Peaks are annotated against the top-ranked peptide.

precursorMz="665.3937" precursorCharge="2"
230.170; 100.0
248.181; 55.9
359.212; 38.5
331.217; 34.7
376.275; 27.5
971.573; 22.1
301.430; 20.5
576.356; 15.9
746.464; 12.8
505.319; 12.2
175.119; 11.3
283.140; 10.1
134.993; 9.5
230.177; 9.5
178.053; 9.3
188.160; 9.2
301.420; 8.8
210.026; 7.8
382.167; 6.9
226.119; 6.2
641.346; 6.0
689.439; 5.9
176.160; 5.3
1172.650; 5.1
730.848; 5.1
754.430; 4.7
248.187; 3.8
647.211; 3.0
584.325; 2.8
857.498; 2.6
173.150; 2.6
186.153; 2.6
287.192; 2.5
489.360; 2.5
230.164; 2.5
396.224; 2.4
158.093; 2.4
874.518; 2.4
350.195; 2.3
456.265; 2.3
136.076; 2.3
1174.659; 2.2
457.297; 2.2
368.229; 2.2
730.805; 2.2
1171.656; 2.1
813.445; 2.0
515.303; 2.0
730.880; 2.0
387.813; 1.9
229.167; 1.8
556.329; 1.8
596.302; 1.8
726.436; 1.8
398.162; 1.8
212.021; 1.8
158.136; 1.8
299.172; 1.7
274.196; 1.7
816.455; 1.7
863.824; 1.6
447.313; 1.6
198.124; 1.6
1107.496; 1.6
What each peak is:
376.275	y1 +K(+229.16)
505.319	y2 +E
576.356	y3 +A
689.439	y4 +L
746.464	y5 +G
874.518	y6 +Q
971.573	y7 +P
359.212	b1 +(+229.16)-E
456.265	b2 +P
584.325	b3 +Q
641.346	b4 +G
754.430	b5 +L
857.498	y6-NH3
331.217	a1
556.329	a3
726.436	a5
283.140	internal PQG
299.172	internal QGL
396.224	internal PQGL
596.302	internal PQGLAE
230.170	intact tag
Leading candidate: (+229.16)-EPQGLAEK(+229.16) (very strong)
Modified residues: a TMT 6/10/11-plex tag on the N-terminus and a TMT 6/10/11-plex tag on K8
Theoretical neutral mass: 1328.7706 Da
Bond coverage: 7 of 7
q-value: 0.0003
Protein match: WD repeat-containing protein 41 (Wdr41, Q3UDP0)
Taxon: Mus musculus
Neutral mass: 1328.773 Da

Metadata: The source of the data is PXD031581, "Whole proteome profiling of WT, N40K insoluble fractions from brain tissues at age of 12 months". The sample was obtained from Mus musculus. Experimental condition: run type: fraction series; material: hippocampus; time: 12 months of age; extract: RIPA-insoluble fraction (8 M urea, 2% SDS); tmt mix: wild type and N40K transgenic; fraction: 32. The digesting enzyme was trypsin. Recorded with HCD fragmentation (instrument: Q Exactive HF).